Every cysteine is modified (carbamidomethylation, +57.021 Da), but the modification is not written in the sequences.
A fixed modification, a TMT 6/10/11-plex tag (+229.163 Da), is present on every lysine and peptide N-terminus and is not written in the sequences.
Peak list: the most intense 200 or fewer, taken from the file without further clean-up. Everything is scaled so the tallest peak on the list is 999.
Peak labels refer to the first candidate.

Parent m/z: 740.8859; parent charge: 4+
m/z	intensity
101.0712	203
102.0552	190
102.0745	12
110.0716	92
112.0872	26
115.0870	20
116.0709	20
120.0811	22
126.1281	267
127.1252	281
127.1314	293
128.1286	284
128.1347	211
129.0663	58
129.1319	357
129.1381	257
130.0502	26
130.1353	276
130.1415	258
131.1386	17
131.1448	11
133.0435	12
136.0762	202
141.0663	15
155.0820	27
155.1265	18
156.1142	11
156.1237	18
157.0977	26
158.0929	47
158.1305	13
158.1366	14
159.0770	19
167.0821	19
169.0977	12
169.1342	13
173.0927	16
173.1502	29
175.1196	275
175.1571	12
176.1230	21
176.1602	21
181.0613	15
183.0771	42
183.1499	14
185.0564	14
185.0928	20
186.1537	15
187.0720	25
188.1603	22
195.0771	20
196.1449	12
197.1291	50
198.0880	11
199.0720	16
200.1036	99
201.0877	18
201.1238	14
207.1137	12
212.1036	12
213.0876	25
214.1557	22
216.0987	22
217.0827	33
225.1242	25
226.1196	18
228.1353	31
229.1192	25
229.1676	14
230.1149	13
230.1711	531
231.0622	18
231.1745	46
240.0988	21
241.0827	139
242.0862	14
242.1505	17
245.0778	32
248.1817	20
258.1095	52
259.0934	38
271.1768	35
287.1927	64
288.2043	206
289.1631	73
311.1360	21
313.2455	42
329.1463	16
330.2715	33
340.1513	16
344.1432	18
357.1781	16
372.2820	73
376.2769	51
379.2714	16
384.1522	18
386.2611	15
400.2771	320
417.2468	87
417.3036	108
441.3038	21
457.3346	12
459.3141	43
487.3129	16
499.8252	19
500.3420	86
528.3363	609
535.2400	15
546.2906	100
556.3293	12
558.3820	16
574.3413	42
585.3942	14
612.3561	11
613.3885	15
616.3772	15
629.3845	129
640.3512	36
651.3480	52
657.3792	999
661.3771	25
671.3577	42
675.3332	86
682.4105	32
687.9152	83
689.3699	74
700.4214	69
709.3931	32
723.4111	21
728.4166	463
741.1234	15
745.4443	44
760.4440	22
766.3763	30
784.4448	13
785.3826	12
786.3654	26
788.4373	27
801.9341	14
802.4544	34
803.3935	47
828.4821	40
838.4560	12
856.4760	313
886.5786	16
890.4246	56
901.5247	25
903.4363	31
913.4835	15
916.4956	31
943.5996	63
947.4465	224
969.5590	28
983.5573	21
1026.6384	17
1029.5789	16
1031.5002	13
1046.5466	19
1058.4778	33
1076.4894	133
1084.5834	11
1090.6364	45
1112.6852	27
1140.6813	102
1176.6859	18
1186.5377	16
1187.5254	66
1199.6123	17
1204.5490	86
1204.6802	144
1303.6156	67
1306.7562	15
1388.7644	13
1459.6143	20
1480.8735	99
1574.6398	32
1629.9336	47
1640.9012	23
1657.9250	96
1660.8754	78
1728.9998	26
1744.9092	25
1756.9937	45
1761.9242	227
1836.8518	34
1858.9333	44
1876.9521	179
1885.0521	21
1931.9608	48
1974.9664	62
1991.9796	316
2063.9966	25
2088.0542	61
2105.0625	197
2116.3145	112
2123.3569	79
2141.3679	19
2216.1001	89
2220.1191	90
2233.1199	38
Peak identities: 175.1196 [y1 +R], 288.2043 [y2 +L], 417.2468 [y3 +E], 546.2906 [y4 +E], 675.3332 [y5 +E], 803.3935 [y6 +Q], 890.4246 [y7 +S], 947.4465 [y8 +G], 1076.4894 [y9 +E], 1204.5490 [y10 +Q], 1303.6156 [y11 +V], 1660.8754 [y12 +K], 1761.9242 [y13 +T], 1876.9521 [y14 +D], 1991.9796 [y15 +D], 2105.0625 [y16 +L], 2233.1199 [y17 +Q], 287.1927 [b1 +G], 400.2771 [b2 +L], 528.3363 [b3 +Q], 657.3792 [b4 +E], 728.4166 [b5 +A], 856.4760 [b6 +Q], 969.5590 [b7 +L], 1084.5834 [b8 +D], 1199.6123 [b9 +D], 1657.9250 [b11 +TK], 1756.9937 [b12 +V], 1885.0521 [b13 +Q], 158.0929 [y1-NH3], 271.1768 [y2-NH3], 785.3826 [y6-H2O], 786.3654 [y6-NH3], 1058.4778 [y9-H2O], 1186.5377 [y10-H2O], 1187.5254 [y10-NH3], 1744.9092 [y13-NH3], 1858.9333 [y14-H2O], 1974.9664 [y15-NH3], 2088.0542 [y16-NH3], 2216.1001 [y17-NH3], 640.3512 [b4-NH3], 1640.9012 [b11-NH3], 372.2820 [a2], 500.3420 [a3], 629.3845 [a4], 700.4214 [a5], 828.4821 [a6], 1629.9336 [a11], 1728.9998 [a12], 159.0770 [EG-CO internal], 173.0927 [EA-CO internal], 183.0771 [EA-H2O internal], 187.0720 [EG internal], 198.0880 [SQ-H2O internal], 199.0720 [DT-H2O internal], 200.1036 [AQ internal], 201.0877 [EA internal], 201.1238 [LD-CO internal], 214.1557 [LQ-CO internal], 216.0987 [SQ internal], 217.0827 [DT internal], 228.1353 [VQ internal], 229.1192 [LD internal], 230.1149 [QE-CO internal], 231.0622 [DD internal], 240.0988 [QE-H2O internal], 241.0827 [EE-H2O internal], 242.1505 [LQ internal], 258.1095 [QE internal], 259.0934 [EE internal], 311.1360 [QEA-H2O internal], 329.1463 [QEA internal], 357.1781 [QLD internal], 441.3038 [TK-H2O internal], 457.3346 [KV internal], 459.3141 [TK internal], 556.3293 [DTK-H2O internal], 558.3820 [TKV internal], 574.3413 [DTK internal], 585.3942 [KVQ internal], 689.3699 [DDTK internal], 101.0712 [Imm-Q], 102.0552 [Imm-E], 112.0872 [Imm-R-NH3], 230.1711 [tag ion], 126.1281 [tag reporter], 127.1252 [tag reporter], 127.1314 [tag reporter], 128.1286 [tag reporter], 128.1347 [tag reporter], 129.1319 [tag reporter], 129.1381 [tag reporter], 130.1353 [tag reporter], 130.1415 [tag reporter], 131.1386 [tag reporter], 131.1448 [tag reporter], 102.0745 [Imm-Q iso1], 176.1230 [y1 iso1], 231.1745 [tag ion iso1], 242.0862 [EE-H2O internal iso1]
Call: GLQEAQLDDTKVQEGSQEEELR [0.99]
Chemical formula: C118[13C]8H208N32[15N]2O47; Precursor error: +0.2 ppm; Cleavages seen: 21 of 21; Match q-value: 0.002; Protein: FYVE and coiled-coil domain-containing protein 1 (FYCO1, Q9BQS8); Protein's organism: Homo sapiens

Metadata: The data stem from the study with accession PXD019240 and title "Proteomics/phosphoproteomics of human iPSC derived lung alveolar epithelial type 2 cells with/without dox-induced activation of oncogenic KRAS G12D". Sample: Homo sapiens. The sample was digested using trypsin. The experiment used Q Exactive HF-X as its mass spectrometer. Fragments with a clear isotope pattern were recalculated as singly charged ions.